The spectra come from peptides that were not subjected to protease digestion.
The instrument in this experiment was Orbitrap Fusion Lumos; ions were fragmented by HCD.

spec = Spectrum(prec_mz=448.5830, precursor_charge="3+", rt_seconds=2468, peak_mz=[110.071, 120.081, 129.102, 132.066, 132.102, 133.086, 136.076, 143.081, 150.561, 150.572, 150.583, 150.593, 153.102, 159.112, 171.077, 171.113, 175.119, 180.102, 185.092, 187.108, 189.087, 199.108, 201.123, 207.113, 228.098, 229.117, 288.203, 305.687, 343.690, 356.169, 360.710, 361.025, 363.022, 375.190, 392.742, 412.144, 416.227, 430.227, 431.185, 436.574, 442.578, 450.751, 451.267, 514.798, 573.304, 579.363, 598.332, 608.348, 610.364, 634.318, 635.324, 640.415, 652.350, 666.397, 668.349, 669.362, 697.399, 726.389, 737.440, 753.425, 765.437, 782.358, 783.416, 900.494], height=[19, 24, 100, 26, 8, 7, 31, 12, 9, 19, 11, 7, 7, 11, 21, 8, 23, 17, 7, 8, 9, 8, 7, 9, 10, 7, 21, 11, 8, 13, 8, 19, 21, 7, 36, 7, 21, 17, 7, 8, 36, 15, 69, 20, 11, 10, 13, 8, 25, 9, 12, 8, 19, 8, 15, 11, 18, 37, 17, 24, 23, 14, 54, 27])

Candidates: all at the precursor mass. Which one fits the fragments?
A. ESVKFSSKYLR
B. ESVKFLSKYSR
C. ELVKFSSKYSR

ESVKFSSKYLR, labeled A. Count of matched b and y ions: 9 for A, 5 for B and 1 for C.

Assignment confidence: confident, 99%
Ions assigned:
- imm F, 120.081
- imm Y, 136.076
- y1+, 175.119
- a2+, 189.087
- y2+, 288.203
- parent-H2O+++, 442.578
- y7++, 450.751
- y3+, 451.267
- y8++, 514.798
- b5-H2O+, 573.304
- y4+, 579.363
- y5+, 666.397
- y6+, 753.425
- y7+, 900.494